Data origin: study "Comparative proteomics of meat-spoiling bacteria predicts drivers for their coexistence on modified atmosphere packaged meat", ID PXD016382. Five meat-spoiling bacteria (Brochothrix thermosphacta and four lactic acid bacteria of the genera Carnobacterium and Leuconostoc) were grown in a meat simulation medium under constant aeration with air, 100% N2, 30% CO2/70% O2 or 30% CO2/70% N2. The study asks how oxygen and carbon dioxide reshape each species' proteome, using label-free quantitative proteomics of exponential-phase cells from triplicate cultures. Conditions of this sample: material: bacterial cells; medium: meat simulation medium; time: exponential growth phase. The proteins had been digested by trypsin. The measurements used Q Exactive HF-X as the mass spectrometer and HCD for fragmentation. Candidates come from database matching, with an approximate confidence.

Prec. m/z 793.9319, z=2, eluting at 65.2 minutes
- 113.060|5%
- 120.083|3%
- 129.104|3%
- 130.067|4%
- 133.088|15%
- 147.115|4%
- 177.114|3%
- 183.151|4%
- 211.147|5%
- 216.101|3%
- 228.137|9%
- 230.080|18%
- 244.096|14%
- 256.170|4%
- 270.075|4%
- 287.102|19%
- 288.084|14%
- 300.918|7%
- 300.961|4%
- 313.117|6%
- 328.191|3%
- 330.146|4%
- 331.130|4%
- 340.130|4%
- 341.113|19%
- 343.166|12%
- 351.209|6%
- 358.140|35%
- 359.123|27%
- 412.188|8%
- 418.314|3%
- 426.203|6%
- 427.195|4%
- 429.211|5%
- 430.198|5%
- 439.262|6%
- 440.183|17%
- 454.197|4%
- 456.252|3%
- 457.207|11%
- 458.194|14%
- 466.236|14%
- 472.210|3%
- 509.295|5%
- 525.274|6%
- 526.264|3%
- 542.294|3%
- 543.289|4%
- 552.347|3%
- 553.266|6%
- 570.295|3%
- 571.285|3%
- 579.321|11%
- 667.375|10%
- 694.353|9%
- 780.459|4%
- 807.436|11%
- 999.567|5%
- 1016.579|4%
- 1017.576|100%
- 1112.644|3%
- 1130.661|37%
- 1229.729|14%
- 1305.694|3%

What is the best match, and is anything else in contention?
NDGAVLPILDLN(+0.98)GFK
Certainty: firm, 99%

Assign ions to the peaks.
147.115 (y1), 351.209 (y3), 466.236 (y4), 579.321 (y5), 694.353 (y6), 807.436 (y7), 1017.576 (y9), 509.295 (y9 2+), 1130.661 (y10), 1229.729 (y11), 230.080 (b2), 287.102 (b3), 358.140 (b4), 457.207 (b5), 570.295 (b6), 129.104 (y1-H2O), 999.567 (y9-H2O), 1112.644 (y10-H2O), 270.075 (b3-NH3), 340.130 (b4-H2O), 341.113 (b4-NH3), 440.183 (b5-NH3), 553.266 (b6-NH3), 330.146 (a4), 183.151 (internal-LP-CO), 211.147 (internal-LP), 228.137 (internal-GAV), 244.096 (internal-DGA), 343.166 (internal-DGAV), 439.262 (internal-PILD), 552.347 (internal-PILDL), 667.375 (internal-PILDLN(+0.98)), 120.083 (immonium F)

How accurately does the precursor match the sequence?
Since the calculated m/z is 793.9249, the error works out to +8.9 ppm.

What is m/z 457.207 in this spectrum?
m/z: 457.207 | Ion: b5 | Description: the first 5 residues (NDGAV), charge 1+